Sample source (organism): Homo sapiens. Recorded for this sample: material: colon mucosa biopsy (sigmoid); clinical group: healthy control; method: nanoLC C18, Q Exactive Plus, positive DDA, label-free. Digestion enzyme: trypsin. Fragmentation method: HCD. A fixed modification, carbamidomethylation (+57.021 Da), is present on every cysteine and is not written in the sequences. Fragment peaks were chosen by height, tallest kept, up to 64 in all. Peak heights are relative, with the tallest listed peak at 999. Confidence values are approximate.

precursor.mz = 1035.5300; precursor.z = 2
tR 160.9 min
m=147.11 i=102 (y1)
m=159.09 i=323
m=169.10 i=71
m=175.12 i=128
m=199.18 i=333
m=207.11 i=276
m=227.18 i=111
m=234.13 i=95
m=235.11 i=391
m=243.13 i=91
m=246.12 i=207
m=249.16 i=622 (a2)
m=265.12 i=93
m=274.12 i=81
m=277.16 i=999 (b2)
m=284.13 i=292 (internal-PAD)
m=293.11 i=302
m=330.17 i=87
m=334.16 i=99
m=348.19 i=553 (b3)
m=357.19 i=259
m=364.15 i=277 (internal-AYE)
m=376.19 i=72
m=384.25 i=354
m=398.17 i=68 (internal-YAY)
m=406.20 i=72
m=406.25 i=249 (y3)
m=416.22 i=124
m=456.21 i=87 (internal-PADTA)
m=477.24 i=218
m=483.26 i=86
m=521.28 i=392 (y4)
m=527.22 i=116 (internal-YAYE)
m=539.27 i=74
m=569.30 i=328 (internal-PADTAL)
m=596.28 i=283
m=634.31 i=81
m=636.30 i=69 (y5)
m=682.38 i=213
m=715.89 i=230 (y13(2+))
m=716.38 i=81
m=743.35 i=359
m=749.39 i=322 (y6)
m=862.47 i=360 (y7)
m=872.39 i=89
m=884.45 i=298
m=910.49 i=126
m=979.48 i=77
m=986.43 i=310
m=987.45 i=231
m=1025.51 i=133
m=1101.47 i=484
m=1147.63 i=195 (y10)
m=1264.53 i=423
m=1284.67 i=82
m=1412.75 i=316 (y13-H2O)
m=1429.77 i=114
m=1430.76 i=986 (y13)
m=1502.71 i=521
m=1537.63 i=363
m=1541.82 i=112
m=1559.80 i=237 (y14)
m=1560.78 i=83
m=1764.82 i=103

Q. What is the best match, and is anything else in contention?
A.
1. LYAYEPADTALLLDN[Deamidated]MKK (confident, 99%)

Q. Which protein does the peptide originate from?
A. Anterior gradient protein 2 homolog (AGR2, O95994), residues 149 to 166.

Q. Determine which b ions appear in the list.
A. b2 and b3.